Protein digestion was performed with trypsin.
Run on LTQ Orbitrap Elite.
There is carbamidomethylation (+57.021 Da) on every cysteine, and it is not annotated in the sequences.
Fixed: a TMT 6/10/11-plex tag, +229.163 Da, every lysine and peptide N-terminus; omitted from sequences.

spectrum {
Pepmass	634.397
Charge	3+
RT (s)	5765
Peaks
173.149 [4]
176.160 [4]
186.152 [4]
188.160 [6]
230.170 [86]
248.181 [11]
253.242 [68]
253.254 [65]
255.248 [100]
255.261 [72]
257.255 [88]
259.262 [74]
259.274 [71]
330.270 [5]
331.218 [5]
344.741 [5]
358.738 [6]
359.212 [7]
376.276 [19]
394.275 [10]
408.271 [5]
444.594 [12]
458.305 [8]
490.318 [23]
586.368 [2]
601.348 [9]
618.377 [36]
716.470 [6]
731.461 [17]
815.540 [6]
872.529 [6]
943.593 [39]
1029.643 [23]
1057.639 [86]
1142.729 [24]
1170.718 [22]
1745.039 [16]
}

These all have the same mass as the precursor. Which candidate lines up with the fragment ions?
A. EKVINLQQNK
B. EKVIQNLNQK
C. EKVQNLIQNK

Answer: C (EKVQNLIQNK). How many b and y ions match? 8 for A, 9 for B and 12 for C.

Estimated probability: 0.99
Peak labels:
* 230.170 = cleaved tag
* 331.218 = a1
* 358.738 = b2(2+)
* 359.212 = b1
* 376.276 = y1
* 408.271 = b3(2+)
* 490.318 = y2
* 601.348 = y3-NH3
* 618.377 = y3
* 716.470 = b2
* 731.461 = y4
* 815.540 = b3
* 943.593 = b4
* 1029.643 = a5
* 1057.639 = b5
* 1142.729 = a6
* 1170.718 = b6